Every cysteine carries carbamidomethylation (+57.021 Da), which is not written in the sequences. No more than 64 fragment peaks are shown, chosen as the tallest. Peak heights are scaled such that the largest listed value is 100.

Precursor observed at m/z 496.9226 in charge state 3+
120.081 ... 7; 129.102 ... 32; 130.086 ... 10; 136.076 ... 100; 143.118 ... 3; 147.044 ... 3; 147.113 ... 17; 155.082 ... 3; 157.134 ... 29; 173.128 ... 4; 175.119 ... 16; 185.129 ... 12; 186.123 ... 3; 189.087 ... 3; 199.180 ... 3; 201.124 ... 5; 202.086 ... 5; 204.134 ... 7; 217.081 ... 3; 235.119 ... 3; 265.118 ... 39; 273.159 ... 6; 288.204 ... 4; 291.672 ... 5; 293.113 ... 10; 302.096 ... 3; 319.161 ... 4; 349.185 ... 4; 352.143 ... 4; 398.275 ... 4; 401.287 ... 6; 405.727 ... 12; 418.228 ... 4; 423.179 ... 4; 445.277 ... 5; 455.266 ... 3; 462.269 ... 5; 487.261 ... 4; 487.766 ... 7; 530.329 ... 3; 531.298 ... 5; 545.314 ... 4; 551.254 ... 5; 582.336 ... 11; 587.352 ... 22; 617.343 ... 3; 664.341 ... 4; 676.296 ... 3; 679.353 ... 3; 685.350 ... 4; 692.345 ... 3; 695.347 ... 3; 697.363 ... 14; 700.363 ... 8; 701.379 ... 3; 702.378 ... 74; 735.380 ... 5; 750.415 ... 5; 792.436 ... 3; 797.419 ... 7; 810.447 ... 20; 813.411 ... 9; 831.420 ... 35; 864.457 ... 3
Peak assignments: {"175.119": "y1", "186.123": "b2", "273.159": "b5++", "288.204": "y2", "398.275": "b4", "545.314": "b5", "692.345": "b6", "700.363": "y6", "797.419": "y7"}
Peptide candidates: {"KGVIM[Oxidation]M[Oxidation]PPEDALR": "high"}
Mods: oxidation on M5 and oxidation on M6
Monoisotopic mass: 1487.7476 Da
Error: -1.1 ppm
Matched intensity: 8%
Backbone bonds with an ion: 7 of 12
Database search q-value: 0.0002

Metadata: Conditions of this sample: organism: Metallosphaera javensis and Candidatus Micrarchaeota ARM-1; material: whole cells; treatment: co-culture with symbiont ARM-1. Protein cleavage by trypsin. Fragmentation: HCD; instrument: Orbitrap Exploris 480.